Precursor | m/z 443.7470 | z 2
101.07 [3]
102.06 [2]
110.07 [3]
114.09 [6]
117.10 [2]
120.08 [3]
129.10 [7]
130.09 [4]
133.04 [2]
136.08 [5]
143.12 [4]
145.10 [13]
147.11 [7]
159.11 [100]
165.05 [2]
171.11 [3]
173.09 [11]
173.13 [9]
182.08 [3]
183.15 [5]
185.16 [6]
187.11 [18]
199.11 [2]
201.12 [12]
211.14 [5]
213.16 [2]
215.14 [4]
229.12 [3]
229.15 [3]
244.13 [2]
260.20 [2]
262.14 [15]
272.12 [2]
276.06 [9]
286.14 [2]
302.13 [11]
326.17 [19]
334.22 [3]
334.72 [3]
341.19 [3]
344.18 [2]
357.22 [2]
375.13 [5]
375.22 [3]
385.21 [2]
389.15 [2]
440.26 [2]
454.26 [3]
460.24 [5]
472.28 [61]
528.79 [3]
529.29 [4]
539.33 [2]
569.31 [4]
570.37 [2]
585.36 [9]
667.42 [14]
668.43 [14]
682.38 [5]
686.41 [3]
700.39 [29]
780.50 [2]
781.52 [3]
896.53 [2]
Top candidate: TAEPLLDK
Confidence: 75%
Other possibilities: TAELPLDK [20%]
These differ by one swap of neighbours.
Observed mass: 885.479 Da
Peak labels (top candidate):
| m/z | ion |
|---|---|
| 102.06 | E immonium |
| 129.10 | y1-H2O |
| 130.09 | y1-NH3 |
| 145.10 | a2 |
| 147.11 | y1 |
| 173.09 | b2 |
| 244.13 | y2-H2O |
| 262.14 | y2 |
| 302.13 | b3 |
| 357.22 | y3-H2O |
| 375.22 | y3 |
| 585.36 | y5 |

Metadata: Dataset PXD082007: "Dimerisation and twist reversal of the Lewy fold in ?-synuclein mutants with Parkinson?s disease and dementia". Organism of origin: Homo sapiens. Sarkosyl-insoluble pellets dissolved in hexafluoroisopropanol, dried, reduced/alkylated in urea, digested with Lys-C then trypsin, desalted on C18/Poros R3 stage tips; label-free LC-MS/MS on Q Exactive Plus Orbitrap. Sample details: material: brain; extract: sarkosyl-insoluble fraction; method: label-free LC-MS/MS, Q Exactive Plus. Enzymatic digestion was performed using trypsin. The peptide ions were fragmented by HCD.